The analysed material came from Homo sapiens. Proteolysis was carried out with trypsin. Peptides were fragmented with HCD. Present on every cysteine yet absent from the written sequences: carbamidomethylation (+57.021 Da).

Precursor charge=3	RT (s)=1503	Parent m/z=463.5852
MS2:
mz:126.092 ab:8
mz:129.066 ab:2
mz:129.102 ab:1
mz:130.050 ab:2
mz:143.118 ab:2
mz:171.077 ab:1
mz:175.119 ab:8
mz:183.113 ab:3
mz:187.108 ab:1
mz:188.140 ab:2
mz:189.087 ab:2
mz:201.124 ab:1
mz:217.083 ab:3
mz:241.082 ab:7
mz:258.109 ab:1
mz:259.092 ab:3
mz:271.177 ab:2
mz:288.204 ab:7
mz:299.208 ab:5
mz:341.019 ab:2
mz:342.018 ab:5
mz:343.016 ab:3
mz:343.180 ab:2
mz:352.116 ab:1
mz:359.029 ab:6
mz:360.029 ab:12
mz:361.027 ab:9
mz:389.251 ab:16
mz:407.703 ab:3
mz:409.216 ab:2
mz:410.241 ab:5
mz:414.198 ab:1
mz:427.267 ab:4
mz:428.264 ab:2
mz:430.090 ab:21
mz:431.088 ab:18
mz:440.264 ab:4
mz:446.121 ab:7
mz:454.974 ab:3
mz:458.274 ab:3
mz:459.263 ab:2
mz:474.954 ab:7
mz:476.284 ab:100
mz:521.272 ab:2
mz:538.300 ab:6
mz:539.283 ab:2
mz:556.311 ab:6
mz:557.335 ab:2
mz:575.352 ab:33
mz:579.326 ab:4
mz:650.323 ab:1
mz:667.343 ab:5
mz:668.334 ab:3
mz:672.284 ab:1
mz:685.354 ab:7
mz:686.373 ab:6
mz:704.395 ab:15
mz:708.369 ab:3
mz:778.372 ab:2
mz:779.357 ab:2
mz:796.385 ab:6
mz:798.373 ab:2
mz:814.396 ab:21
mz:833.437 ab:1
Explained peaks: y1 +R (175.119); y2 +L (288.204); y3 +T (389.251); y4 +S (476.284); y5 +V (575.352); y6 +E (704.395); y7 +E (833.437); b2 +[+42.0106]-KK (299.208); b3 +Q (427.267); b4 +E (556.311); b5 +E (685.354); b5^2 (343.180); b6 +E (814.396); b6^2 (407.703); y2-NH3 (271.177); y4-H2O (458.274); b3-NH3 (410.241); b4-H2O (538.300); b4-NH3 (539.283); b5-H2O (667.343); b6-H2O (796.385); a1 (143.118); internal ST-H2O (171.077); internal VS (187.108); internal ST (189.087); internal EE-H2O (241.082); internal QE (258.109); internal EE (259.092)
Peptide: [+42.0106]-KKQEEEVSTLR, probability 95%
PTMs: acetylation on the N-terminus; Explained intensity: 64%; Protein: Max-like protein X (MLX, Q9UH92); Location: 192-202